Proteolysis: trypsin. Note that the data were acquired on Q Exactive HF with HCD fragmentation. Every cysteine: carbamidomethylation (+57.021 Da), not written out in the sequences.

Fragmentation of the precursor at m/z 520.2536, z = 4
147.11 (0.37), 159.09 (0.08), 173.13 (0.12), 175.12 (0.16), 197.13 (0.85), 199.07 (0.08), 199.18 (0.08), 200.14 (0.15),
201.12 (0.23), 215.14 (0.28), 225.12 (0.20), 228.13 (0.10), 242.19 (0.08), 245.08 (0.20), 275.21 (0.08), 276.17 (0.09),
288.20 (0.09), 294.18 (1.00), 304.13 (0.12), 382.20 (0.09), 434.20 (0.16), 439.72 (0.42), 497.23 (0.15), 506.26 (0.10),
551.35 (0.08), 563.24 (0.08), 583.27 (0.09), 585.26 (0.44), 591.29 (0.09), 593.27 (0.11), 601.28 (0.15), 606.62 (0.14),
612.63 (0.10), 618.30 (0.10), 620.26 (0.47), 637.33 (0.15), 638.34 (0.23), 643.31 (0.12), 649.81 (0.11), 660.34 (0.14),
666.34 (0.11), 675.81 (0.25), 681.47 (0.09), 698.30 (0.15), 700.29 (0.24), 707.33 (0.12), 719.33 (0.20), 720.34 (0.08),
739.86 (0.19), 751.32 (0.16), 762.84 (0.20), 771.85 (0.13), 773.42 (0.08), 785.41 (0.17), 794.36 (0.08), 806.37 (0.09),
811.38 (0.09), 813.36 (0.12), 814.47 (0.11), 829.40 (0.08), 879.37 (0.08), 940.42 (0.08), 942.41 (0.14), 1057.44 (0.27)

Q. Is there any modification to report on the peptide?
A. None.

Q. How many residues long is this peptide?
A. A total of 17 residues.

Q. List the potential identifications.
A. ELEDLKDEIDSREPDFK (firm)

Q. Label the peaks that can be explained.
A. y(2) = 294.18, y(7)++ = 439.72, y(1) = 147.11, a(2) = 215.14, y(11)++ = 675.81, b(2)-H2O = 225.12, y(12)++ = 739.86, y(8)++ = 497.23, y(10)++ = 618.30, y(4) = 506.26, y(15)+++ = 612.63, y(2)-H2O = 276.17

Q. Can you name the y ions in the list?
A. y1, y2, y4, y7, y8, y10, y11, y12 and y15.

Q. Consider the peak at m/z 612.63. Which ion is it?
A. Assignment for m/z 612.63: y(15)+++, i.e. the last 15 residues (EDLKDEIDSREPDFK), charge 3+.

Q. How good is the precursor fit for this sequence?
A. Since the calculated m/z is 520.2536, the error works out to +0.1 ppm.